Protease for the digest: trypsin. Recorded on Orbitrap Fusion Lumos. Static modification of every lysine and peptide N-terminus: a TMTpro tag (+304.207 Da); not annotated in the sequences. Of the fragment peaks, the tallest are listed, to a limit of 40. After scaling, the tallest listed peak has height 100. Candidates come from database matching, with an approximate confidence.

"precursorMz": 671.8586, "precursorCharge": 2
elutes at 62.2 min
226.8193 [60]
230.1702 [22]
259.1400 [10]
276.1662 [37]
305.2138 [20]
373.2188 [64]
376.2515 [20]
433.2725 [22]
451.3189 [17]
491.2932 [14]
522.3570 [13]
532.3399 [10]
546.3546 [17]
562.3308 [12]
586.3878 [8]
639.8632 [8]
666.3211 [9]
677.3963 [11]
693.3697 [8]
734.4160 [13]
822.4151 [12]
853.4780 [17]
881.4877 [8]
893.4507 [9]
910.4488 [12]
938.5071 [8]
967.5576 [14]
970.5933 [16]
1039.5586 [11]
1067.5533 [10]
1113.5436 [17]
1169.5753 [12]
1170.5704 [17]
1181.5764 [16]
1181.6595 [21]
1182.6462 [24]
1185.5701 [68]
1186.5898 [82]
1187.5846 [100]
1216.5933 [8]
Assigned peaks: 276.1662: y2 | 666.3211: y6 | 910.4488: y8 | 433.2725: b1 | 546.3546: b2 | 677.3963: b3 | 734.4160: b4 | 881.4877: b5 | 938.5071: b6 | 1067.5533: b7 | 259.1400: y2-NH3 | 1039.5586: a7 | 305.2138: tag ion
Best candidate: QLMGFGETR
Probability: 99%
Elemental formula: C52[13C]7H96N14[15N]2O17S; Calculated mass: 1341.7036 Da; Intensity explained: 21%; Backbone bonds with an ion: 7 of 8; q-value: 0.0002; Observed mass: 1341.703 Da; Residues the ladder does not order: T8-R9